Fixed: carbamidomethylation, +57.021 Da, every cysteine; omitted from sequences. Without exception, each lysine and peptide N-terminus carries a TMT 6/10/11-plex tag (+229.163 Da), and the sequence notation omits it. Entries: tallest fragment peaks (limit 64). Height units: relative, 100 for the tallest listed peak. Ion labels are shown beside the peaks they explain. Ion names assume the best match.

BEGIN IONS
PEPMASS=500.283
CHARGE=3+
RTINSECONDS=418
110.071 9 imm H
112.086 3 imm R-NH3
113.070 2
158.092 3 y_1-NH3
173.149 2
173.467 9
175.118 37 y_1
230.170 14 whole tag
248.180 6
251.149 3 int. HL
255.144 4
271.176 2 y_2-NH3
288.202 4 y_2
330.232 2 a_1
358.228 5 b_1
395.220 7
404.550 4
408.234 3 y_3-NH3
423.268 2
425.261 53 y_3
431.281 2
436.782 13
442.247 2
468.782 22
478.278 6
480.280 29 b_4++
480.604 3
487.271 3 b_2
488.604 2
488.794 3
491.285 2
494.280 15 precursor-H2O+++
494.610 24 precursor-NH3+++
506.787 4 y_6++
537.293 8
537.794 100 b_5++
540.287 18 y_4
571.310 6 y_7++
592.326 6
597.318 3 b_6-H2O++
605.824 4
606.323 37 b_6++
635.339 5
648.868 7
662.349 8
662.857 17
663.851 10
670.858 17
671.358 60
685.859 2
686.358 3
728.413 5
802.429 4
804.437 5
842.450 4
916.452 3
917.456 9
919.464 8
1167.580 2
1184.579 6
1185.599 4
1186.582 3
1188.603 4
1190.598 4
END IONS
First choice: QEKDDHLR, probability 99%
Modifications: only the fixed ones | Calculated monoisotopic mass: 1497.8305 Da | Share of listed intensity explained: 55% | Backbone bonds with an ion: 6 of 7 | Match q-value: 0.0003 | Source protein: NFACT RNA-binding domain-containing protein (CTHT_0002520, G0RZC9) | Protein positions: 131-138 | Species: Chaetomium thermophilum | Precursor neutral mass: 1497.827 Da | Order not shown by the fragments: K3-D4

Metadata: The biological material was derived from Thermochaetoides thermophila. The study asks how the thermophilic fungus Chaetomium thermophilum adapts to high temperature. Mycelia grown for 3 days at the minimum, optimum and maximum growth temperatures (30, 50 and 55 °C) were compared by TMT-labelled quantitative proteomics and HILIC-enriched N-glycoproteomics. Sample details: strain: CGMCC 3.17990; material: mycelium; medium: CCM medium; time: 3 days growth; temperature: 30, 50 and 55 °C mixed in one TMT set; fraction: 6. Protease used: trypsin. The measurements used Q Exactive Plus as the mass spectrometer and HCD for fragmentation.